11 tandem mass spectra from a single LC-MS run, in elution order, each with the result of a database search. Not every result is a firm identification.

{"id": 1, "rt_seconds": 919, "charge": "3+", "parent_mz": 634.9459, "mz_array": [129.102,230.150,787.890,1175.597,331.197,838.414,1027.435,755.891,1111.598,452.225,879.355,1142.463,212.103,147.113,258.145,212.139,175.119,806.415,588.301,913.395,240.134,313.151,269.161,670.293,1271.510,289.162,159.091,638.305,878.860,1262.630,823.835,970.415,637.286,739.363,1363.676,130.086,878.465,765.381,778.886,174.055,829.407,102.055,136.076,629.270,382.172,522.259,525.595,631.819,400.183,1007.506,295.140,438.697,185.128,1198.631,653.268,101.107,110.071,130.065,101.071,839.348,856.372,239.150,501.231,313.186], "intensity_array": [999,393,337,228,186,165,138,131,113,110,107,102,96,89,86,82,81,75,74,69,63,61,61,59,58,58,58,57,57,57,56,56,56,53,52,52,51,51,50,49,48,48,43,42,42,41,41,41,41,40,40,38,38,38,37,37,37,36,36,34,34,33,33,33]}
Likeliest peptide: KQC[Carbamidomethyl]SKEDGGGWW[Dioxidation]YNR
Confidence: more likely than not
Alternatives: KQC[Carbamidomethyl]SKEDGGGW[Dioxidation]WYNR (less likely)
The fragments leave the site open.
Protein's organism: Mus musculus
Assigned peaks for the leading candidate: 175.119 -> y1; 289.162 -> y2; 452.225 -> y3; 670.293 -> y4; 856.372 -> y5; 913.395 -> y6; 970.415 -> y7; 1027.435 -> y8; 1142.463 -> y9; 1271.510 -> y10; 823.835 -> y13++; 438.697 -> b7++; 653.268 -> y4-NH3; 839.348 -> y5-NH3; 878.860 -> y14-H2O++; 879.355 -> y14-NH3++; 239.150 -> b2-H2O; 240.134 -> b2-NH3; 101.107 -> a1; 629.270 -> p-NH3+++; 101.071 -> Q immonium; 102.055 -> E immonium; 136.076 -> Y immonium; 159.091 -> W immonium

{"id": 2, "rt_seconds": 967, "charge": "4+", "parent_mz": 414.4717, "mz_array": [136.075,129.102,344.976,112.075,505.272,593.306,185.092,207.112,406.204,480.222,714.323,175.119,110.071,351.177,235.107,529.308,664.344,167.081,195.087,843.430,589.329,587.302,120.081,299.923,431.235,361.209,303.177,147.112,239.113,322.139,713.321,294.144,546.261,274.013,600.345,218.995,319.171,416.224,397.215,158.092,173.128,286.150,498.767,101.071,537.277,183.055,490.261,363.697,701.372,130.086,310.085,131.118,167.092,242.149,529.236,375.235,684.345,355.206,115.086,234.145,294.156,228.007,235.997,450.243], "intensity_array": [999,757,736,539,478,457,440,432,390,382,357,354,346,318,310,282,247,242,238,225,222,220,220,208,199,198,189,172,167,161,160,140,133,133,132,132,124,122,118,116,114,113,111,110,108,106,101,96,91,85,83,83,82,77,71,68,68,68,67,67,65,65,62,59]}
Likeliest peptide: [Formyl]-KGHVSFKPSLDQQR
Confidence: about even
Alternatives: K[Formyl]GHVSFKPSLDQQR (less likely)
The fragments leave the site open.
Assigned peaks for the leading candidate: 175.119 -> y1; 303.177 -> y2; 431.235 -> y3; 546.261 -> y4; 843.430 -> y7; 351.177 -> b3; 450.243 -> b4; 537.277 -> b5; 684.345 -> b6; 498.767 -> b9++; 158.092 -> y1-NH3; 286.150 -> y2-NH3; 529.236 -> y4-NH3; 129.102 -> a1; 294.156 -> int GHV; 101.071 -> Q immonium; 110.071 -> H immonium; 120.081 -> F immonium

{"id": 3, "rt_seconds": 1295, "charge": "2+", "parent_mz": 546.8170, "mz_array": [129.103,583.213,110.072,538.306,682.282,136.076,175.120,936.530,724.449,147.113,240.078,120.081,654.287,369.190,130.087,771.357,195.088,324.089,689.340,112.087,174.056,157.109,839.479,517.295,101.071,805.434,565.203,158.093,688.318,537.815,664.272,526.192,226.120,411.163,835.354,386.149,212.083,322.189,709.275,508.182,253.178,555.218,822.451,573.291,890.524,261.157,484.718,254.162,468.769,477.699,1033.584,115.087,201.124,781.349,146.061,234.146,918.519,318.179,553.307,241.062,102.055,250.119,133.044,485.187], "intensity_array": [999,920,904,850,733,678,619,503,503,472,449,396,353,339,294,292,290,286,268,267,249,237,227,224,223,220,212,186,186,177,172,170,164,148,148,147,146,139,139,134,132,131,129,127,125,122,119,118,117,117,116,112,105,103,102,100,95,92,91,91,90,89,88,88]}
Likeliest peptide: RPDIPPELR
Confidence: highly likely
Monoisotopic mass: 1091.6087 Da; Backbone bonds with an ion: 5 of 8; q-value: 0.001; Protein's organism: Mus musculus
Assigned peaks: 175.120 -> y1; 724.449 -> y6; 839.479 -> y7; 936.530 -> y8; 468.769 -> y8++; 254.162 -> b2; 369.190 -> b3; 805.434 -> b7; 918.519 -> b8; 157.109 -> y1-H2O; 158.093 -> y1-NH3; 822.451 -> y7-NH3; 890.524 -> a8; 537.815 -> p-H2O++; 538.306 -> p-NH3++; 102.055 -> E immonium; 112.087 -> R-NH3 immonium

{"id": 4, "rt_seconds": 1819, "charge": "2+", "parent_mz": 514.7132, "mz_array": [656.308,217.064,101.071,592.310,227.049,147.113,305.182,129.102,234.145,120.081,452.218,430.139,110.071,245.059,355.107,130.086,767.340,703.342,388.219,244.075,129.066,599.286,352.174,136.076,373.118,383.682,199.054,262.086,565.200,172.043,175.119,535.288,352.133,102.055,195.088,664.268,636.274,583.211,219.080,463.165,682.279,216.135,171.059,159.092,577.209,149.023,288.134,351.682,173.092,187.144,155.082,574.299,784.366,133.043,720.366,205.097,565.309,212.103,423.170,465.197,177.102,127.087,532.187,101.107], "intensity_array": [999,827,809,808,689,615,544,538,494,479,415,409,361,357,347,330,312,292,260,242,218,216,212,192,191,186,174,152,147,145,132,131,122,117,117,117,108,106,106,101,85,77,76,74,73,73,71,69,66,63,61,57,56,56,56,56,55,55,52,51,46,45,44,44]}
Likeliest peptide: C[Pyro-carbamidomethyl]TQGFM[Oxidation]ASK
Confidence: more likely than not
Assigned peaks: 147.113 -> y1; 234.145 -> y2; 305.182 -> y3; 452.218 -> y4; 599.286 -> y5; 656.308 -> y6; 784.366 -> y7; 245.059 -> b2; 373.118 -> b3; 430.139 -> b4; 577.209 -> b5; 129.102 -> y1-H2O; 130.086 -> y1-NH3; 216.135 -> y2-H2O; 388.219 -> y4-CH4SO; 535.288 -> y5-CH4SO; 592.310 -> y6-CH4SO; 720.366 -> y7-CH4SO; 767.340 -> y7-NH3; 383.682 -> y7-H2O++; 227.049 -> b2-H2O; 355.107 -> b3-H2O; 217.064 -> a2; 177.102 -> int GF-CO; 205.097 -> int GF; 219.080 -> int M[Oxidation]A; 352.133 -> int GFM[Oxidation]; 423.170 -> int GFM[Oxidation]A; 101.071 -> Q immonium; 101.107 -> K immonium; 120.081 -> F immonium

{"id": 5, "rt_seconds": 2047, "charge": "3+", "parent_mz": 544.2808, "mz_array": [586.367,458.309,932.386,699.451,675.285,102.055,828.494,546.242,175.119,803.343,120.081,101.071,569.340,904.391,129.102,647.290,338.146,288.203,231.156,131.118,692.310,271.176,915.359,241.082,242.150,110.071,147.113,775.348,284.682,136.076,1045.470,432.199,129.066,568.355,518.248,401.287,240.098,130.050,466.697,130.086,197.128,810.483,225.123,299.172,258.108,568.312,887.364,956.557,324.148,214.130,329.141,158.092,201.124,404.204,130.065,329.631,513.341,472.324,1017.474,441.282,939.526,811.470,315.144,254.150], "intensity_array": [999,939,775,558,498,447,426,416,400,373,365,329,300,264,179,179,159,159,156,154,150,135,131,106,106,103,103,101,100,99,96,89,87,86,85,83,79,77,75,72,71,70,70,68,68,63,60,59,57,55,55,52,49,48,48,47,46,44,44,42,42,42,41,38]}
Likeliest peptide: RGW[Dioxidation]NEQELQGILR
Confidence: highly likely
Monoisotopic mass: 1629.8223 Da; Backbone bonds with an ion: 11 of 12; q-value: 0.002; Protein's organism: Mus musculus
Assigned peaks: 175.119 -> y1; 288.203 -> y2; 401.287 -> y3; 458.309 -> y4; 586.367 -> y5; 699.451 -> y6; 828.494 -> y7; 956.557 -> y8; 214.130 -> b2; 432.199 -> b3; 546.242 -> b4; 675.285 -> b5; 338.146 -> b5++; 803.343 -> b6; 932.386 -> b7; 466.697 -> b7++; 1045.470 -> b8; 158.092 -> y1-NH3; 271.176 -> y2-NH3; 441.282 -> y4-NH3; 569.340 -> y5-NH3; 810.483 -> y7-H2O; 811.470 -> y7-NH3; 939.526 -> y8-NH3; 329.141 -> b5-H2O++; 329.631 -> b5-NH3++; 915.359 -> b7-NH3; 404.204 -> a3; 518.248 -> a4; 647.290 -> a5; 775.348 -> a6; 904.391 -> a7; 1017.474 -> a8; 240.098 -> int EQ-H2O; 242.150 -> int LQ; 258.108 -> int EQ; 299.172 -> int LQG; 101.071 -> Q immonium; 102.055 -> E immonium

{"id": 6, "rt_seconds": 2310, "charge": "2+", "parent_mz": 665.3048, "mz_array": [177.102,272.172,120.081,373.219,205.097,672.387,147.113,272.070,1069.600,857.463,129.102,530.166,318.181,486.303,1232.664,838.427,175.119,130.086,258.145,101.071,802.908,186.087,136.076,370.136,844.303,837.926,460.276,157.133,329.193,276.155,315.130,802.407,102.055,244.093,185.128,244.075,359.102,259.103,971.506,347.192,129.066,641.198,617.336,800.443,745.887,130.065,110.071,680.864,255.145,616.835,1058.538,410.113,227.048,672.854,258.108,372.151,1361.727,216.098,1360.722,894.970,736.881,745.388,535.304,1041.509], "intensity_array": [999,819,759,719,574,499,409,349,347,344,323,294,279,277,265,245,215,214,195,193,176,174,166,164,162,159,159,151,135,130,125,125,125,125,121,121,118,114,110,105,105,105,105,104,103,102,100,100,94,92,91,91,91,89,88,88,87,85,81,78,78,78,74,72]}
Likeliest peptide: C[Carbamidomethyl]Q[Ammonia-loss]SNGQWLTPR
Confidence: highly likely
Monoisotopic mass: 1328.5932 Da; Backbone bonds with an ion: 9 of 10; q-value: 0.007
Assigned peaks: 175.119 -> y1; 272.172 -> y2; 373.219 -> y3; 486.303 -> y4; 672.387 -> y5; 800.443 -> y6; 857.463 -> y7; 971.506 -> y8; 1058.538 -> y9; 272.070 -> b2; 359.102 -> b3; 530.166 -> b5; 844.303 -> b7; 255.145 -> y2-NH3; 1041.509 -> y9-NH3; 641.198 -> b6-NH3; 244.075 -> a2; 259.103 -> int SNG; 370.136 -> int Q[Ammonia-loss]SNG; 101.071 -> Q immonium

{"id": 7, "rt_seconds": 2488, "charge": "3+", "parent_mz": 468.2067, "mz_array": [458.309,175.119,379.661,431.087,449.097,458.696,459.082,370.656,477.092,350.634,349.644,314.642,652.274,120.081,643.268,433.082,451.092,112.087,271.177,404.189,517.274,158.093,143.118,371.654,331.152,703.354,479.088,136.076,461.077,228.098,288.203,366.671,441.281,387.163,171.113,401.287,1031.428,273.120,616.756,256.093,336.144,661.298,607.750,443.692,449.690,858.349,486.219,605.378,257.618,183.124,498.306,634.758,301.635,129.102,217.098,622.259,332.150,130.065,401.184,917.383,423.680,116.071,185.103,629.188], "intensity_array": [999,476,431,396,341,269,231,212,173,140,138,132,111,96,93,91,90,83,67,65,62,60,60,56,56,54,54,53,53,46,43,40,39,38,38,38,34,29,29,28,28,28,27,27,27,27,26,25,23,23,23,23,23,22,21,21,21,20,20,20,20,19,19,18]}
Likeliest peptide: VANYVDWINDR + a calcium ion in place of two protons (+37.947 Da) (site open)
Confidence: highly likely
Protein's organism: Mus musculus
Assigned peaks: 175.119 -> y1; 404.189 -> y3; 517.274 -> y4; 703.354 -> y5; 616.756 -> y9++; 652.274 -> y10++; 171.113 -> b2; 158.093 -> y1-NH3; 273.120 -> y2-NH3; 387.163 -> y3-NH3; 607.750 -> y9-H2O++; 643.268 -> y10-H2O++; 143.118 -> a2; 112.087 -> R-NH3 immonium; 136.076 -> Y immonium

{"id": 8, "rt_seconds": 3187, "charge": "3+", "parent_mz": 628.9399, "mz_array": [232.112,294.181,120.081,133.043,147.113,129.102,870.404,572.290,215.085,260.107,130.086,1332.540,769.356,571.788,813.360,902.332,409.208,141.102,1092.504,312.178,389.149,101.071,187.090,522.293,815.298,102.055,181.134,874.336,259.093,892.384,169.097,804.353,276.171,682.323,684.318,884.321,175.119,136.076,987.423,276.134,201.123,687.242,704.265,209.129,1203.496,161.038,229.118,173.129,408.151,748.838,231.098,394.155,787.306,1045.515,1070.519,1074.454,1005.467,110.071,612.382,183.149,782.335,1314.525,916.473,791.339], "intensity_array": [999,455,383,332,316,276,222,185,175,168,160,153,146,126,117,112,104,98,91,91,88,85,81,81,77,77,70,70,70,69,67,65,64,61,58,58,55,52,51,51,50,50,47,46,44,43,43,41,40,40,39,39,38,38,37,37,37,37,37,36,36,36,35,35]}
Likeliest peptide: C[Carbamidomethyl]VEEFQSLTSC[Carbamidomethyl]LDFK with a sodium ion in place of a proton (+21.982 Da); the site is not settled
Confidence: highly likely
Protein's organism: Mus musculus
Assigned peaks: 147.113 -> y1; 294.181 -> y2; 409.208 -> y3; 522.293 -> y4; 682.323 -> y5; 769.356 -> y6; 870.404 -> y7; 1070.519 -> y9; 748.838 -> y12++; 813.360 -> y13++; 260.107 -> b2; 389.149 -> b3; 687.242 -> b5; 815.298 -> b6; 902.332 -> b7; 1203.496 -> b10; 129.102 -> y1-H2O; 130.086 -> y1-NH3; 276.171 -> y2-H2O; 804.353 -> y13-H2O++; 884.321 -> b7-H2O; 133.043 -> a1; 232.112 -> a2; 787.306 -> a6; 874.336 -> a7; 173.129 -> int SL-CO; 201.123 -> int SL; 229.118 -> int VE; 276.134 -> int FQ; 101.071 -> Q immonium; 102.055 -> E immonium; 120.081 -> F immonium

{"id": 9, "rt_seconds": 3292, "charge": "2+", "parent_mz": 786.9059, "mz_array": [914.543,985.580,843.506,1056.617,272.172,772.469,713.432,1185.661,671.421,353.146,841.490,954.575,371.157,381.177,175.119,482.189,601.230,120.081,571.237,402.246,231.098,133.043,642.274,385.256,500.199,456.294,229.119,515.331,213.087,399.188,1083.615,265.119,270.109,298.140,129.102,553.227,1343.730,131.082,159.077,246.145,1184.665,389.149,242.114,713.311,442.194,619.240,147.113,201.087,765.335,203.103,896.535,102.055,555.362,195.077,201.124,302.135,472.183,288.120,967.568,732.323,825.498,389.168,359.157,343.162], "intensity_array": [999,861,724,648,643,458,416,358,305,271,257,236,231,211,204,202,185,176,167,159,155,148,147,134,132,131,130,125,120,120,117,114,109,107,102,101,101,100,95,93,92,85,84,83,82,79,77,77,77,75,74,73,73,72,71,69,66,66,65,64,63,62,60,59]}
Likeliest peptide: [Formyl]-SLC[Carbamidomethyl]TELQGTVAIPR
Confidence: about even
Alternatives: S[Formyl]LC[Carbamidomethyl]TELQGTVAIPR (less likely)
The fragments leave the site open.
Protein's organism: Mus musculus
Assigned peaks for the leading candidate: 175.119 -> y1; 272.172 -> y2; 385.256 -> y3; 456.294 -> y4; 555.362 -> y5; 713.432 -> y7; 841.490 -> y8; 954.575 -> y9; 1083.615 -> y10; 1184.665 -> y11; 229.119 -> b2; 389.149 -> b3; 619.240 -> b5; 732.323 -> b6; 472.183 -> b4-H2O; 601.230 -> b5-H2O; 201.124 -> a2; 102.055 -> E immonium; 133.043 -> C(cam) immonium

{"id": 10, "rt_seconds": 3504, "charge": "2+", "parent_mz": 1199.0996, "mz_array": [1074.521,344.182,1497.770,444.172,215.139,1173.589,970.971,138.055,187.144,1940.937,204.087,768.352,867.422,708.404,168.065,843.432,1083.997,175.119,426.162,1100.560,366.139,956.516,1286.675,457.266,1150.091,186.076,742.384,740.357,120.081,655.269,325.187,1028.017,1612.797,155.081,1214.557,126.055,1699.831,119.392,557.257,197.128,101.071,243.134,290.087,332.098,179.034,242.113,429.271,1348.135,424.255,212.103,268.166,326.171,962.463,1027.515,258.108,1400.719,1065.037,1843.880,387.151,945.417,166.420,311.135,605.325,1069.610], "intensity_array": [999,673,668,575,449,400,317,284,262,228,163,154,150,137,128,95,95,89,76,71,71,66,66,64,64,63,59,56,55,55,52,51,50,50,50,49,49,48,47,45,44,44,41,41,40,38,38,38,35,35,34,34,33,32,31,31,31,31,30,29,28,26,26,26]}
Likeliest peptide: TLEIPGSSDPNIVPD[Dehydrated]GDFSSLVR
Confidence: about even
Alternatives: TLEIPGSSDPNIVPDGD[Dehydrated]FSSLVR (about even)
The fragments leave the site open.
Protein's organism: Mus musculus
Assigned peaks for the leading candidate: 175.119 -> y1; 708.404 -> y6; 1074.521 -> y10; 1173.589 -> y11; 1286.675 -> y12; 1400.719 -> y13; 1497.770 -> y14; 1612.797 -> y15; 1699.831 -> y16; 1843.880 -> y18; 1940.937 -> y19; 970.971 -> y19++; 1027.515 -> y20++; 215.139 -> b2; 344.182 -> b3; 457.266 -> b4; 962.463 -> y19-NH3++; 197.128 -> b2-H2O; 326.171 -> b3-H2O; 187.144 -> a2; 429.271 -> a4; 155.081 -> int PG; 212.103 -> int PN; 242.113 -> int PGS; 243.134 -> int LE; 268.166 -> int IPG; 325.187 -> int PNI; 387.151 -> int SSDP; 424.255 -> int PNIV; 444.172 -> int PGSSD; 120.081 -> F immonium; 1028.017 -> y20++ isotope

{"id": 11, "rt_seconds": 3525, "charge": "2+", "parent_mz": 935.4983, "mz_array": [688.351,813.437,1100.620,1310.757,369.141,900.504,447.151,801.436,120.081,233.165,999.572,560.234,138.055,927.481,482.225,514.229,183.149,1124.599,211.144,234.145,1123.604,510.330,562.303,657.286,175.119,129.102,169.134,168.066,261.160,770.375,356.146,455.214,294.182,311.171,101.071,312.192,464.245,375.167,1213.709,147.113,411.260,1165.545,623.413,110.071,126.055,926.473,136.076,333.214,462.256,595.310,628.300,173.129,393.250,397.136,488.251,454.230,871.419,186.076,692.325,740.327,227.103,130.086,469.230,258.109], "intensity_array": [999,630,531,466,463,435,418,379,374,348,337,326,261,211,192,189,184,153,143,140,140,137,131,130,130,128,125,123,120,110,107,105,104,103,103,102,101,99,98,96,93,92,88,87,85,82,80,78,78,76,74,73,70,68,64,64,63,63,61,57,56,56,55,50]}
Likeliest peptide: LFDSD[Dehydrated]PITVVLPEEVSK
Confidence: about even
Alternatives: LFD[Dehydrated]SDPITVVLPEEVSK (less likely); LFDS[Dehydrated]DPITVVLPEEVSK (less likely)
The fragments leave the site open.
Protein's organism: Mus musculus
Assigned peaks for the leading candidate: 147.113 -> y1; 234.145 -> y2; 333.214 -> y3; 462.256 -> y4; 688.351 -> y6; 801.436 -> y7; 900.504 -> y8; 999.572 -> y9; 1100.620 -> y10; 1213.709 -> y11; 1310.757 -> y12; 261.160 -> b2; 560.234 -> b5; 657.286 -> b6; 770.375 -> b7; 871.419 -> b8; 129.102 -> y1-H2O; 130.086 -> y1-NH3; 233.165 -> a2; 183.149 -> int PI-CO; 211.144 -> int PI; 227.103 -> int PE; 294.182 -> int PIT-H2O; 312.192 -> int PIT; 356.146 -> int PEE; 397.136 -> int DSD[Dehydrated]P; 411.260 -> int PITV; 447.151 -> int FDSD[Dehydrated]; 455.214 -> int PEEV; 469.230 -> int LPEE; 510.330 -> int PITVV; 623.413 -> int PITVVL; 120.081 -> F immonium

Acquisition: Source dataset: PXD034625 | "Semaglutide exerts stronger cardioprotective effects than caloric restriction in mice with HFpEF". Sample: Mus musculus. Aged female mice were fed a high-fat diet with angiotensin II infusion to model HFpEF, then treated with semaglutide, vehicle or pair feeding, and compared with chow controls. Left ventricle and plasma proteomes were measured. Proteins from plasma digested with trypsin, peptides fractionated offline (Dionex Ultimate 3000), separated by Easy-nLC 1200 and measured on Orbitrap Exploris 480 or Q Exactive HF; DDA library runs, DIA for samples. The sample: material: blood plasma. Enzyme: trypsin. Spectra were acquired by HCD fragmentation.